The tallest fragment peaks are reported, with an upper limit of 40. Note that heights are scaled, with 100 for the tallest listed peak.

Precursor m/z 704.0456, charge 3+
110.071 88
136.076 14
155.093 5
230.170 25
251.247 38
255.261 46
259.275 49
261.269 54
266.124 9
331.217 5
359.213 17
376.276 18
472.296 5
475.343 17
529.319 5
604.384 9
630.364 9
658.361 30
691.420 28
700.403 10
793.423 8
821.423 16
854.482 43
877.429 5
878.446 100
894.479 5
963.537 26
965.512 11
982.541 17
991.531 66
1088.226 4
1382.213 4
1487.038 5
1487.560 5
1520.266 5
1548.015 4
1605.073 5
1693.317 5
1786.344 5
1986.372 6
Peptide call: [TMT6plex]-ELGEYGLHQYSEVK[TMT6plex]
Certainty: confident, 99%
Mods: a TMT 6/10/11-plex tag on the N-terminus and a TMT 6/10/11-plex tag on K14
Molecular formula: C90[13C]8H150N20[15N]2O29
Calculated monoisotopic mass: 2109.1148 Da
Explained intensity: 67%
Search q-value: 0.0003
Fragment assignments: 110.071 -> H immonium, 136.076 -> Y immonium, 230.170 -> cleaved tag, 266.124 -> int. HQ, 331.217 -> a1, 359.213 -> b1, 376.276 -> y1, 472.296 -> b2, 475.343 -> y2, 529.319 -> b3, 604.384 -> y3, 630.364 -> a4, 658.361 -> b4, 691.420 -> y4, 821.423 -> b5, 854.482 -> y5, 878.446 -> b6, 963.537 -> a7, 965.512 -> y6-NH3, 982.541 -> y6, 991.531 -> b7

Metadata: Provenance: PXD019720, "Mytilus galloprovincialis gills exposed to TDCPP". Sample from Mytilus galloprovincialis. The sample: run type: fraction series; material: gills; mixed conditions: control, solvent control (acetone) and TDCPP 10 µg/L at 7 and 28 days; extract: high pH reversed-phase peptide fraction; fraction: fraction 4. Enzymatic digestion was performed using trypsin. Mass spectrometer used: LTQ Orbitrap Elite.